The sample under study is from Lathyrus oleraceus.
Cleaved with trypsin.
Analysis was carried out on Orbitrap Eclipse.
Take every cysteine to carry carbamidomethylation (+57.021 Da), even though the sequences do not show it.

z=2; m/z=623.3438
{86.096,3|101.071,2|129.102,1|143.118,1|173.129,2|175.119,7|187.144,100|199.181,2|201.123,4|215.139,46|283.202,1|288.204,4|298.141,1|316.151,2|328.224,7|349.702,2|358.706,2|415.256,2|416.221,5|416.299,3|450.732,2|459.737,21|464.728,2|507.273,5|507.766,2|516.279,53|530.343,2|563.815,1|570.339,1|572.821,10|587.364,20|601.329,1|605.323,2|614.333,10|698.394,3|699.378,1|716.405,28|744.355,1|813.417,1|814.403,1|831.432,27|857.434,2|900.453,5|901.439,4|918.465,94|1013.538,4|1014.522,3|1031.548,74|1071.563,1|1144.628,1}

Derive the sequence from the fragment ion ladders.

Precursor record: m/z 623.3438 | charge 2+ | neutral mass 1244.673 Da.

y-ion ladder, read starting at the C-terminus, from H2O plus a proton (19.018):
y1 175.119: +156.101 = R
y2 288.204: +113.085 = L/I
y3 416.299: +128.095 = K
y4 530.343: +114.044 = N
y5 587.364: +57.021 = G
y6 716.405: +129.041 = E
y7 831.432: +115.027 = D
y8 918.465: +87.033 = S
y9 1031.548: +113.083 = L/I
y10 1144.628: +113.080 = L/I
Delta mass, final y ion to intact peptide (MH+): 101.05 = T

Beginning at a proton (1.007), read the b ions from the N-terminus:
b2 215.139: +214.132 = possibly L/I + T (order not shown)
b3 328.224: +113.085 = L/I
b4 415.256: +87.032 = S
b(n) 1071.563: +656.307 = an unread stretch
Spacing between the final b ion and MH+ minus water: 156.11 = R

With a calculated mass of 1244.672 Da, TLLSDEGNKIR is the matched peptide. Telling L from I takes more than these masses.

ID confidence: 99%
Ion assignments:
86.096,immonium L/I
173.129,internal LS-28
175.119,y1
187.144,a2
201.123,internal LS
215.139,b2
288.204,y2
298.141,internal LSD-18
316.151,internal LSD
328.224,b3
349.702,y6-18^2
358.706,y6^2
415.256,b4
416.221,y7^2
416.299,y3
450.732,y8-18^2
459.737,y8^2
507.273,y9-18^2
507.766,y9-17^2
516.279,y9^2
530.343,y4
563.815,y10-18^2
570.339,y5-17
572.821,y10^2
587.364,y5
698.394,y6-18
699.378,y6-17
716.405,y6
813.417,y7-18
814.403,y7-17
831.432,y7
900.453,y8-18
901.439,y8-17
918.465,y8
1013.538,y9-18
1014.522,y9-17
1031.548,y9
1071.563,b10
1144.628,y10